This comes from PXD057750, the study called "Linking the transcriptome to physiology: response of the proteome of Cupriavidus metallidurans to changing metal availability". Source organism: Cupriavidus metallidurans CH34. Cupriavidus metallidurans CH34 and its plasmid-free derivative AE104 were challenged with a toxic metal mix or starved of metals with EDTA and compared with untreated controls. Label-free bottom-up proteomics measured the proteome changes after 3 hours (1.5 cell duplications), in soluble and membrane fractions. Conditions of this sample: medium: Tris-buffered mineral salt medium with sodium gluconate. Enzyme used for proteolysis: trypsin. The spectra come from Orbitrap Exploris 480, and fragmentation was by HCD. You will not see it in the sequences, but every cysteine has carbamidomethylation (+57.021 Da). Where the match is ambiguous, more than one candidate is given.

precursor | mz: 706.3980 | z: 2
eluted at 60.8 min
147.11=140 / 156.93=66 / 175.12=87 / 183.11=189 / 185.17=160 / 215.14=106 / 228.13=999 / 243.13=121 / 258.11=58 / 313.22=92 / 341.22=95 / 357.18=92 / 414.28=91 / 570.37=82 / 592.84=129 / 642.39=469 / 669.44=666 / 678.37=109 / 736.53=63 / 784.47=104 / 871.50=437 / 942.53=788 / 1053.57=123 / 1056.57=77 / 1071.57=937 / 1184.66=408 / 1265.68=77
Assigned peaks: 147.11 [y1 +K], 414.28 [y4 +PAV], 570.37 [y5 +R], 669.44 [y6 +V], 784.47 [y7 +D], 871.50 [y8 +S], 942.53 [y9 +A], 1071.57 [y10 +E], 1184.66 [y11 +I], 592.84 [y11^2], 228.13 [b3 +GAV], 341.22 [b4 +I], 1265.68 [b13], 1053.57 [y10-H2O], 313.22 [a4], 215.14 [internal IE-CO], 243.13 [internal IE]
Peptide: GAVIEASDVRPAVK
P(correct): 0.99
Mods: none
Formula: C61H106N18O20
Mass error: -1.2 ppm
Intensity explained: 80%
Cleavages seen: 9 of 13
Protein: NAD(P) transhydrogenase subunit alpha part 1 (pntAa, Q1LJ40)
Location: 215-228
Species: Cupriavidus metallidurans
Precursor neutral mass: 1410.781 Da
Termini: one end was not made by the enzyme
Order taken from the database: G1-V3, P11-V13